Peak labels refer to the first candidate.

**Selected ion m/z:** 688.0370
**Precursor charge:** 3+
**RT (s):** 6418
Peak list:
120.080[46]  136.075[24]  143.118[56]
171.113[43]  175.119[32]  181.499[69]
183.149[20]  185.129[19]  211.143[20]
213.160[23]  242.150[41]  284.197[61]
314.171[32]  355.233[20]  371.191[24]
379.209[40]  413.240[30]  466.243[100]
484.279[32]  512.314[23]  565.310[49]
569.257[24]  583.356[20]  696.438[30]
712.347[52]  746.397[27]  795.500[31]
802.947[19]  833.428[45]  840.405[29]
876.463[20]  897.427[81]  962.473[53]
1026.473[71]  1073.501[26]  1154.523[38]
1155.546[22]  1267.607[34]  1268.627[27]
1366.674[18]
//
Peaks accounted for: {"466.243": "y(4)", "897.427": "y(8)", "1026.473": "y(9)", "284.197": "b(3)", "143.118": "a(2)", "962.473": "y(9)-CH4SO", "712.347": "y(6)", "565.310": "y(5)", "120.080": "immonium F", "833.428": "y(8)-CH4SO", "171.113": "b(2)", "242.150": "internal-LQ", "379.209": "y(3)", "1154.523": "y(10)", "1267.607": "y(11)", "484.279": "b(5)", "175.119": "y(1)", "314.171": "internal-LAE", "795.500": "b(8)", "413.240": "internal-AEIV", "696.438": "b(7)", "840.405": "y(7)", "371.191": "internal-LQE", "569.257": "y(10)-NH3(2+)", "213.160": "internal-IV", "355.233": "b(4)", "185.129": "internal-LA", "1366.674": "y(12)"}
Putative IDs:
1. GLLAEIVVLQEGQM(ox)VSGFR (0.99)
Molecular formula: C91H152N24O28S
Calculated monoisotopic mass: 2061.0929 Da
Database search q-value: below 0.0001
Organism: Toxoplasma gondii
Observed mass: 2061.089 Da
Stretches of unproven order: G1-L2, I6-V7, G17-F18

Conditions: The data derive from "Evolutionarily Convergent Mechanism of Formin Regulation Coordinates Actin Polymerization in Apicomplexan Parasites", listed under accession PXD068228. The sample comes from Toxoplasma gondii ME49. Sample details: strain: ME49; extract: in-gel tryptic digest. Protease: trypsin. Mass spectrometer used: Orbitrap Eclipse.